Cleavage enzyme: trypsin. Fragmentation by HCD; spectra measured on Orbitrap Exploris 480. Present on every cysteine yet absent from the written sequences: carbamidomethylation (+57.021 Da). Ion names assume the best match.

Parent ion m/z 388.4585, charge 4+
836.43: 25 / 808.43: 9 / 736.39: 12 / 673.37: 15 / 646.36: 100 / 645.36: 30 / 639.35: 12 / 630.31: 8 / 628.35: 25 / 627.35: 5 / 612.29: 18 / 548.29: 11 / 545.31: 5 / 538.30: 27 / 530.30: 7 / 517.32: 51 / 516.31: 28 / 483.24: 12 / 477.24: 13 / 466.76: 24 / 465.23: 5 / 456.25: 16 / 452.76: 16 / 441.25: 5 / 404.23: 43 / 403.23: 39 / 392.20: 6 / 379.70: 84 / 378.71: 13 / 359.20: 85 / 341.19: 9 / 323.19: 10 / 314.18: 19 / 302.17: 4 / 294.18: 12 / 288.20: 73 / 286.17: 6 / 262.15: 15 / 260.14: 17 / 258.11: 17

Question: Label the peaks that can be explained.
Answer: 262.15 is y2, 359.20 is y3, 456.25 is y4, 260.14 is b2, 736.39 is b6, 466.76 is b8++, 548.29 is b9++, 341.19 is y3-H2O, 477.24 is int. PEIH, 673.37 is int. PEIHPV

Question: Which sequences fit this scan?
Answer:
  MKPEIHPVYPPSR 99%

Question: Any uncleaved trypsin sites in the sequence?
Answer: None.

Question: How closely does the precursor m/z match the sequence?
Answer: Calculation gives m/z 388.4592, hence an error of -1.7 ppm.

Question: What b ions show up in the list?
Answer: b2, b6, b8 and b9.